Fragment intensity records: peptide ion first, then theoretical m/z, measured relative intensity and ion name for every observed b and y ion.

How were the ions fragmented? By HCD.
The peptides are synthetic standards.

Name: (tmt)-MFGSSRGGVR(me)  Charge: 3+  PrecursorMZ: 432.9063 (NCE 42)
189.1346 100 y1
279.6772 6 y5^2
288.2030 6 y2
323.1932 8 y6^2
345.2245 11 y3
361.2107 100 b1
366.7092 7 y7^2
395.2199 19 y8^2
402.2459 73 y4
448.2365 7 b6^2
468.7541 29 y9^2
505.2580 9 b8^2
508.2791 49 b2
565.3006 58 b3
652.3326 32 b4
739.3646 7 b5

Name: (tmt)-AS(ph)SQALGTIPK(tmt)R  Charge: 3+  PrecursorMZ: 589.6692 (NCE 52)
175.1190 100 y1
301.2073 57 b1
315.2184 15 y3^2
371.7605 3 y4^2
450.7950 3 y6^2
468.2057 3 b2
507.3371 3 y7^2
532.3768 3 y2
542.8557 2 y8^2
683.2963 6 b4
742.5137 2 y4
754.3334 6 b5
843.5613 2 y5
900.5828 10 y6
1013.6669 6 y7
1084.7040 4 y8

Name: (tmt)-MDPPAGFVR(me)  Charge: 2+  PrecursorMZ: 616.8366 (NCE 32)
189.1346 16 y1
361.2107 7 b1
379.2214 2 y7^2
476.2376 92 b2
573.2904 2 b3
660.3828 2 y6
741.3802 2 b5
757.4355 100 y7
798.4017 6 b6
872.4625 3 y8
945.4702 7 b7
1044.5386 4 b8

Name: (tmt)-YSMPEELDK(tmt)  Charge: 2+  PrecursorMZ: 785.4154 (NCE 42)
376.2757 100 y1
393.2336 36 b1
480.2656 67 b2
491.3027 13 y2
604.3867 10 y3
611.3060 20 b3
733.4293 10 y4
837.4014 8 b5
862.4719 4 y5
959.5247 20 y6
966.4440 6 b6
1090.5652 3 y7
1177.5972 4 y8

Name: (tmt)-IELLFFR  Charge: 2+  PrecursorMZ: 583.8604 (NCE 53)
175.1190 50 y1
322.1874 9 y2
343.2543 25 b1
469.2558 5 y3
472.2969 100 b2
582.3398 3 y4
585.3809 36 b3
695.4239 4 y5
698.4650 6 b4
824.4665 1 y6

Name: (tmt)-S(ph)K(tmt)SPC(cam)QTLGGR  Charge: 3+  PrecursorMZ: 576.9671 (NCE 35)
175.1190 82 y1
289.1619 30 y3
377.7169 33 b2^2
397.1686 29 b1
402.2459 29 y4
421.2329 49 b3^2
444.7214 25 y8^2
469.7593 10 b4^2
503.2936 33 y5
549.7746 15 b5^2
613.8039 19 b6^2
631.3522 26 y6
666.8664 60 y10^2
720.8698 23 b8^2
777.8912 28 b10^2
791.3829 25 y7
888.4356 100 y8
975.4677 33 y9

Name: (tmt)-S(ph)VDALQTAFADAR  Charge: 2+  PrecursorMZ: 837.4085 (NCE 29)
175.1190 11 y1
246.1561 100 y2
361.1830 4 y3
397.1686 19 b1
432.2201 4 y4
579.2885 4 y5
611.2639 22 b3
650.3256 6 y6
682.3010 7 b4
751.3734 12 y7
795.3851 8 b5
879.4319 8 y8
923.4437 6 b6
992.5160 6 y9
1063.5531 24 y10
1178.5801 8 y11
1277.6484 10 y12
1313.6340 2 b10
1428.6609 14 b11

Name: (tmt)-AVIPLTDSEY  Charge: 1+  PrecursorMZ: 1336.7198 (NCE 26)
301.2073 7 b1
400.2757 27 b2
513.3598 100 b3
610.4125 2 b4
614.2304 1 y5
723.4966 16 b5
824.3672 46 y7
824.5443 11 b6
937.4513 10 y8
939.5712 36 b7
1026.6033 8 b8
1036.5198 1 y9
1155.6459 27 b9

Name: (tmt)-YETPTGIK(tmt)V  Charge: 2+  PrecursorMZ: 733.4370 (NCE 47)
393.2336 73 b1
475.3441 40 y2
522.2761 100 b2
588.4282 7 y3
623.3238 32 b3
645.4497 16 y4
720.3766 1 b4
746.4974 7 y5
821.4243 7 b5
843.5501 16 y6
878.4457 13 b6
944.5978 2 y7
991.5298 4 b7
1073.6404 1 y8

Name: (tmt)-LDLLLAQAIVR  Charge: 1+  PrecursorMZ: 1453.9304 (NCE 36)
175.1190 15 y1
274.1874 4 y2
343.2543 10 b1
458.2812 51 b2
571.3653 44 b3
586.3671 7 y5
684.4493 81 b4
797.5334 61 b5
868.5705 44 b6
996.6291 100 b7
1067.6663 36 b8
1180.7502 13 b9
1279.8187 9 b10

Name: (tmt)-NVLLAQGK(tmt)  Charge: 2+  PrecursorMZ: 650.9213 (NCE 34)
344.2131 66 b1
376.2757 30 y1
433.2972 44 y2
443.2816 72 b2
556.3656 92 b3
561.3558 47 y3
632.3929 100 y4
669.4497 73 b4
740.4868 43 b5
745.4769 62 y5
858.5610 68 y6
868.5453 31 b6
925.5668 5 b7
957.6295 26 y7

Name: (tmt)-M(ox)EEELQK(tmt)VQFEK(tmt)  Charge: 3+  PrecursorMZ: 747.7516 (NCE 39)
376.2757 100 y1
377.2056 9 b1
505.3183 51 y2
506.2482 6 b2
618.8895 25 y6^2
635.2908 4 b3
652.3867 75 y3
681.8706 9 b7^2
682.9188 18 y7^2
739.4608 33 y8^2
780.4453 73 y4
803.9821 15 y9^2
868.5034 15 y10^2
879.5137 50 y5
933.0247 22 y11^2
1236.7716 4 y6

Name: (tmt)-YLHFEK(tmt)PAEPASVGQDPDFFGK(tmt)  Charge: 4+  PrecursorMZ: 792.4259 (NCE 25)
290.6864 2 y3^2
364.2206 2 y4^2
376.2757 8 y1
433.2972 54 y2
470.2605 67 y6^2
525.2975 2 b9^3
527.7740 11 y7^2
580.3656 47 y3
591.8033 2 y8^2
610.3381 5 b12^3
620.3140 5 y9^2
638.8763 11 b6^2
643.3609 7 b13^3
662.3681 8 b14^3
669.8482 3 y10^2
705.0543 17 b15^3
713.3642 1 y11^2
722.9213 2 b8^2
727.4340 15 y4
743.3966 100 b16^3
775.7475 3 b17^3
787.4426 21 b9^2
797.4092 1 y13^2
814.0898 37 b18^3
842.4610 9 y5
863.1126 27 b19^3
871.4875 9 b11^2
912.1354 12 b20^3
915.0035 13 b12^2
919.4875 2 b5
931.1426 2 b21^3
939.5137 52 y6
964.5377 20 b13^2
993.0485 13 b14^2
1054.5406 11 y7
1057.0778 24 b15^2
1114.5912 88 b16^2
1182.5992 2 y8
1220.6311 8 b18^2
1239.6207 5 y9
1276.7454 1 b6
1294.1653 3 b19^2